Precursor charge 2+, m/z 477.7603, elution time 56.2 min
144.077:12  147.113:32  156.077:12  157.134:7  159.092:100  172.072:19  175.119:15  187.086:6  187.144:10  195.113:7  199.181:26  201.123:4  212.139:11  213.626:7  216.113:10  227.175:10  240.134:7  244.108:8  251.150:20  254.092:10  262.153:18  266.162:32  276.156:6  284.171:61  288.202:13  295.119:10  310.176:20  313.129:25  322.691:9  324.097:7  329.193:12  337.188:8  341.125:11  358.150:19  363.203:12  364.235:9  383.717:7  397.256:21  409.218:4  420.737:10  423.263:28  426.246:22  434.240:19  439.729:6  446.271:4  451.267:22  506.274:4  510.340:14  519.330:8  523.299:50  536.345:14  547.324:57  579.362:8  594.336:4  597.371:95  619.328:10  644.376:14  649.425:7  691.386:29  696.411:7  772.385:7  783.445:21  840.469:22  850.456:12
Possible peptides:
#1 NGWSLLHK (firm, 99%)
PTMs: none; Theoretical neutral mass: 953.5083 Da; Precursor error: -2.4 ppm; Intensity explained: 53%; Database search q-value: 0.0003; Order taken from the database: none
Fragment annotation:
144.077:12[a_2]  147.113:32[y_1]  156.077:12[?]  157.134:7[?]  159.092:100[Imm-W]  172.072:19[b_2]  175.119:15[?]  187.086:6[?]  187.144:10[?]  195.113:7[?]  199.181:26[int LL-CO]  201.123:4[int SL]  212.139:11[?]  213.626:7[?]  216.113:10[int GW-CO]  227.175:10[int LL]  240.134:7[?]  244.108:8[int GW]  251.150:20[int LH]  254.092:10[?]  262.153:18[?]  266.162:32[y_2-H2O]  276.156:6[?]  284.171:61[y_2]  288.202:13[?]  295.119:10[?]  310.176:20[?]  313.129:25[?]  322.691:9[?]  324.097:7[?]  329.193:12[?]  337.188:8[?]  341.125:11[b_3-NH3]  358.150:19[b_3]  363.203:12[?]  364.235:9[int LLH]  383.717:7[y_6-NH3(2+)]  397.256:21[y_3]  409.218:4[?]  420.737:10[y_7(2+)]  423.263:28[?]  426.246:22[?]  434.240:19[?]  439.729:6[?]  446.271:4[?]  451.267:22[int SLLH]  506.274:4[?]  510.340:14[y_4]  519.330:8[?]  523.299:50[?]  536.345:14[?]  547.324:57[?]  579.362:8[y_5-H2O]  594.336:4[?]  597.371:95[y_5]  619.328:10[?]  644.376:14[?]  649.425:7[?]  691.386:29[?]  696.411:7[?]  772.385:7[?]  783.445:21[y_6]  840.469:22[y_7]  850.456:12[?]
Looks chimeric with: LPPPAAPPPAPPPGR, charge 3, m/z 477.94; its peaks: 175.119 y_1; 329.193 y_3; 426.246 y_4; 523.299 y_5; 547.324 b_6; 594.336 y_6; 644.376 b_7; 691.386 y_7

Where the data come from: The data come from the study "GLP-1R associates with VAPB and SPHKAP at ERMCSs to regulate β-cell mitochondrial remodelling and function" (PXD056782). Organism: Rattus norvegicus. The protein sample was treated with trypsin for digestion. MS2 spectra: HCD, acquired on Q Exactive.